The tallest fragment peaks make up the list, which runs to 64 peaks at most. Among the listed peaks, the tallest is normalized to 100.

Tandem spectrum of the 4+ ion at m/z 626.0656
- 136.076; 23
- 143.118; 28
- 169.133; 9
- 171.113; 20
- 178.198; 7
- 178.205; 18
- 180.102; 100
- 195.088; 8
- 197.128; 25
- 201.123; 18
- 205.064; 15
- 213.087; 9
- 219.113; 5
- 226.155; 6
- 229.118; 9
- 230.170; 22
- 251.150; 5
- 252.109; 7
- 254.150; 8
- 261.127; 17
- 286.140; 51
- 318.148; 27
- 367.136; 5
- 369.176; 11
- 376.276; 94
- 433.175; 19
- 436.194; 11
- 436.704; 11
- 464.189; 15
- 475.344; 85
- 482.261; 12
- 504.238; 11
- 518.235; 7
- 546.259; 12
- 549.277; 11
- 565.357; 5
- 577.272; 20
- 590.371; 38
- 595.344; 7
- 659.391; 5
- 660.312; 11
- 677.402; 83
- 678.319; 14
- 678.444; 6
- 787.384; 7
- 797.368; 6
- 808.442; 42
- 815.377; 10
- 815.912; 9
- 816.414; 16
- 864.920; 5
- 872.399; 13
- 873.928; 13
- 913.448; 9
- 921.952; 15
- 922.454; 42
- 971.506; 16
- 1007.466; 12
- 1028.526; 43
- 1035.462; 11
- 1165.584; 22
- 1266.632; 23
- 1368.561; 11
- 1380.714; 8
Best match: IM[Oxidation]GLDLPDGGHLTHGYMSDVK[TMT6plex] - 0.99
Modified residues: oxidation on M2 and a TMT 6/10/11-plex tag on K21; Chemical formula: C106[13C]4H174N27[15N]O34S2; Calculated mass: 2500.2293 Da; Matched intensity: 70%; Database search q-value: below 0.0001; Protein match: Serine hydroxymethyltransferase, mitochondrial (Shmt2, Q9CZN7); Protein positions: 161-181
Interpreted peaks:
imm. Y 136.076
internal-GL-CO 143.118
internal-GL 171.113
internal-GH 195.088
b2-CH4SO 197.128
internal-LD-CO 201.123
internal-M[Oxidation]G 205.064
internal-PD 213.087
internal-LD 229.118
intact tag 230.170
internal-HL 251.150
internal-GGH 252.109
b3-CH4SO 254.150
b2 261.127
internal-GLD 286.140
b3 318.148
internal-DGGH 367.136
y1 376.276
internal-M[Oxidation]GLD 433.175
internal-PDGGH 464.189
y2 475.344
b5-CH4SO 482.261
b5 546.259
internal-PDGGHL 577.272
y3 590.371
b6-CH4SO 595.344
y4-H2O 659.391
y4 677.402
y5 808.442
y13²⁺ 815.912
y13²⁺ M+1 816.414
y14-NH3²⁺ 864.920
y15-NH3²⁺ 913.448
y15²⁺ 921.952
y6 971.506
y7 1028.526
y8 1165.584
y9 1266.632

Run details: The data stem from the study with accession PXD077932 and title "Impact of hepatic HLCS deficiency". Sampled organism(s): Mus musculus. Experimental condition: run type: fraction series; material: liver; genotype: Hlcs floxed; time: 24 h fasted; tmt mix: eGFP-injected control and iCre-injected Hlcs liver knockout; fraction: 15. The peptides result from digestion with trypsin. Instrument = Orbitrap Fusion Lumos; fragmentation = HCD.